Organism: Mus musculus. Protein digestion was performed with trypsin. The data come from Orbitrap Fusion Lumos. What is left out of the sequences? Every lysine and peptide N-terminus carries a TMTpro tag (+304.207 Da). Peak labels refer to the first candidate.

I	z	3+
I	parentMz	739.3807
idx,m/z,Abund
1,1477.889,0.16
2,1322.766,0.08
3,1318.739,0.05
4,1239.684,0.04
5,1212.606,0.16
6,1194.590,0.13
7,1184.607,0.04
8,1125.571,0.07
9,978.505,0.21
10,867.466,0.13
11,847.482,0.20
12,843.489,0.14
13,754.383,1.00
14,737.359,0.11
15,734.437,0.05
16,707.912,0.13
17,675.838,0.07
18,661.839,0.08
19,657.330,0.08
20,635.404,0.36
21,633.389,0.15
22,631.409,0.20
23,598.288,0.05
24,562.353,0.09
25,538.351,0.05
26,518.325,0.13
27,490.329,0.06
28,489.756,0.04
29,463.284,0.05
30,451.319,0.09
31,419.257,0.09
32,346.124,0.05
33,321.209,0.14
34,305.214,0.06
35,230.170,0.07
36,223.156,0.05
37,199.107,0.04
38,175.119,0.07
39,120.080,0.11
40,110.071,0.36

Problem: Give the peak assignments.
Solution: 754.383 (y6+), 110.071 (immonium H), 978.505 (b7+), 1212.606 (b9+), 633.389 (b4+), 867.466 (y7+), 1194.590 (b9-H2O+), 120.080 (immonium F), 737.359 (y6-NH3+), 562.353 (b3+), 657.330 (y5+), 1125.571 (b8+), 175.119 (y1+), 305.214 (tag ion), 346.124 (int. TED), 734.437 (b5+), 463.284 (b2+), 1184.607 (a9+)

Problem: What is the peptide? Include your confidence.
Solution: GTVATEDFSHLPPEQQR - 99%